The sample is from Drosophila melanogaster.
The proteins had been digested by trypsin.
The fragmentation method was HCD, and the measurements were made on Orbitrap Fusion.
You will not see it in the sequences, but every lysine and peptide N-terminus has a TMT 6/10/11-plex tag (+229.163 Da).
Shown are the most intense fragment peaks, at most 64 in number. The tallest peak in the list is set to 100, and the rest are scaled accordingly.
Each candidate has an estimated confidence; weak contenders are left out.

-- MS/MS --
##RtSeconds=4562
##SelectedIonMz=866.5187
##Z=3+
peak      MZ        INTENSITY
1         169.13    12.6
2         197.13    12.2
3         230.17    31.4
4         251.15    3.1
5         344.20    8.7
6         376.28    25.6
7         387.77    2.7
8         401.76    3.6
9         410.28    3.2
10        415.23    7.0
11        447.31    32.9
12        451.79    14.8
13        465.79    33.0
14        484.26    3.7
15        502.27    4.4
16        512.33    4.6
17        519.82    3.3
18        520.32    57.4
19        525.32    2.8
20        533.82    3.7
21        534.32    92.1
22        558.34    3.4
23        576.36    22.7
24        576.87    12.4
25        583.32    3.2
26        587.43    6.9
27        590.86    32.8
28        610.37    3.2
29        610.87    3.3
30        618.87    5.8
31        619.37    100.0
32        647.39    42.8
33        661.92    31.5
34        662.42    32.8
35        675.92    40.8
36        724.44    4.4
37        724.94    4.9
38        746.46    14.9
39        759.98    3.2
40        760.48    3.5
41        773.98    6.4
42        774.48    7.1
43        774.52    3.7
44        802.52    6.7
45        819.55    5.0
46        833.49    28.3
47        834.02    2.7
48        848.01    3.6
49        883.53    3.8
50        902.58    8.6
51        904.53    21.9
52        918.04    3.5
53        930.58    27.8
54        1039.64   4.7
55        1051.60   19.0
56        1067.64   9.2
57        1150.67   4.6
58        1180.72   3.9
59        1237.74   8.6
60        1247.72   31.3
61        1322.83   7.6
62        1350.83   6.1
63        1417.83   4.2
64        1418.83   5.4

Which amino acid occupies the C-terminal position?
K (lysine).

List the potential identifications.
- KGGTQHLGLPVFASVAEAK	99%

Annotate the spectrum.
376.28 y1, 447.31 y2, 576.36 y3, 647.39 y4, 746.46 y5, 833.49 y6, 904.53 y7, 1051.60 y8, 1150.67 y9, 1247.72 y10, 1417.83 y12, 587.43 b1, 802.52 b4, 401.76 b4++, 930.58 b5, 465.79 b5++, 1067.64 b6, 534.32 b6++, 1180.72 b7, 590.86 b7++, 1237.74 b8, 619.37 b8++, 1350.83 b9, 675.92 b9++, 724.44 b10++, 773.98 b11++, 558.34 y3-H2O, 525.32 b6-H2O++, 610.37 b8-H2O++, 774.52 a4, 902.58 a5, 1039.64 a6, 1322.83 a9, 169.13 int PV-CO, 197.13 int PV, 251.15 int HL, 344.20 int PVF, 415.23 int PVFA, 502.27 int PVFAS, 230.17 intact tag, 610.87 b8-H2O++ isotope, 724.94 b10++ isotope, 774.48 b11++ isotope, 1418.83 y12 isotope

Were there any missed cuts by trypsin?
1, located after K1.

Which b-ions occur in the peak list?
b1, b4, b5, b6, b7, b8, b9, b10 and b11.

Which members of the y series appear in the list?
y1, y2, y3, y4, y5, y6, y7, y8, y9, y10 and y12.

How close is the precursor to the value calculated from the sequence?
We calculate m/z 866.5176, so the error is +1.3 ppm.